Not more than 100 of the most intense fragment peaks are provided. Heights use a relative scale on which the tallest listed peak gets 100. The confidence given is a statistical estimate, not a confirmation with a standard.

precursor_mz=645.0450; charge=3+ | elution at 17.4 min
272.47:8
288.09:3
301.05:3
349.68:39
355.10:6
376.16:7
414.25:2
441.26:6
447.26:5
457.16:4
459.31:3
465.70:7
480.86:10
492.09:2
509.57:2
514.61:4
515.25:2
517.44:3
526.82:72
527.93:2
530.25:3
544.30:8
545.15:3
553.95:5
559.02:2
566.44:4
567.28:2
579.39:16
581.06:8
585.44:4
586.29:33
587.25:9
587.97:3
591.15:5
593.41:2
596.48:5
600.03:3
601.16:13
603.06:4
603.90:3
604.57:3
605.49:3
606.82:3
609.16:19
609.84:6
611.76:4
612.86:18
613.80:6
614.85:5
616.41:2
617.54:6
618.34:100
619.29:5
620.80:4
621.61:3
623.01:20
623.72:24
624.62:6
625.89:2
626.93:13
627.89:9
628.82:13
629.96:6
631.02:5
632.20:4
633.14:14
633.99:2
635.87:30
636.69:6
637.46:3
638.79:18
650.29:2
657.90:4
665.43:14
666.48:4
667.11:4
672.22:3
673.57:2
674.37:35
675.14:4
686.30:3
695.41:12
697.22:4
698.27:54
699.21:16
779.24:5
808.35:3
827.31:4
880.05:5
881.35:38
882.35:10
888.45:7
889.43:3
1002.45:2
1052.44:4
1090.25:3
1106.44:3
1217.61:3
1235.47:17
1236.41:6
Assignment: K[+229.1629]VEPPTPQEPGPAK[+229.1629], probability 95%
Chemical formula: C82[13C]8H147N19[15N]2O25; Calculated monoisotopic mass: 1932.1086 Da; Mass error: +2.4 ppm; Explained intensity: 56%; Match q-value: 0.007; Protein match: Myosin phosphatase Rho-interacting protein (MPRIP, Q6WCQ1); Position in protein: 161-174; Organism: Homo sapiens; Observed mass: 1932.113 Da; Residues whose order the peaks leave open: K1-V2, P4-T6, P7-Q8
Peak assignments: 618.34 b9(2+); 526.82 y8(2+); 698.27 y5; 349.68 y5(2+); 881.35 b6; 674.37 y11(2+); 586.29 b3; 609.16 b9-H2O(2+); 1235.47 b9; 699.21 y5+i; 665.43 y11-H2O(2+) or b4-H2O; 601.16 y4; 695.41 b11(2+); 882.35 b6+i; 480.86 b7-H2O(2+); 587.25 b3+i; 544.30 y3; 376.16 y1; 1236.41 b9+i; 447.26 y2; 457.16 b2; 827.31 y6; 1052.44 y8; 1106.44 b8; 545.15 y3+i

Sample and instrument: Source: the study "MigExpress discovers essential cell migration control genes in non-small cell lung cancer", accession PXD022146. Source organism: Homo sapiens. Sample conditions: material: cultured cells (cell lysate); medium: RPMI with 10% FBS. Proteolysis was carried out with trypsin. Tandem mass spectra were obtained on Orbitrap Fusion Lumos by means of CID fragmentation. Low-resolution MS/MS; allow 0.5 m/z on fragment masses.